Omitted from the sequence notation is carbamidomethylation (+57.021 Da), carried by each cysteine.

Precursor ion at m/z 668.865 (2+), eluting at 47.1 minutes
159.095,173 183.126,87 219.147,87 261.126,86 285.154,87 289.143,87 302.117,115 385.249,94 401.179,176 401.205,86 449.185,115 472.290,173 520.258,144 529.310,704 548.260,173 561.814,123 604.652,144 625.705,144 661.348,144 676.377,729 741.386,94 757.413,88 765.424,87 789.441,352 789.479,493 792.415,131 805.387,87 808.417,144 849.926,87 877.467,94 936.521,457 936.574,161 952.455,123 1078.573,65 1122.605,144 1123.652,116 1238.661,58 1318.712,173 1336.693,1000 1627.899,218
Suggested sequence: VDWFLFGSPIR - confident, 99%
Modified residues: none
Explained intensity: 43%
Taxon: Mus musculus
Order taken from the database: V1-D2, P9-R11
Peak identities: immonium W (159.10) | y3 (385.25) | b3 (401.18) | y4 (472.29) | a4 (520.26) | y5 (529.31) | b4 (548.26) | y9^2 (561.81) | y6 (676.38) | b6 (808.42) | y8 (936.52) | b8 (952.46) | y9 (1122.61)

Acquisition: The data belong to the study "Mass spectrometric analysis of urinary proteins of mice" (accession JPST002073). The sample was sourced from Mus musculus. Conditions of this sample: material: urine. The protease here was trypsin. Acquisition was done on TripleTOF 5600.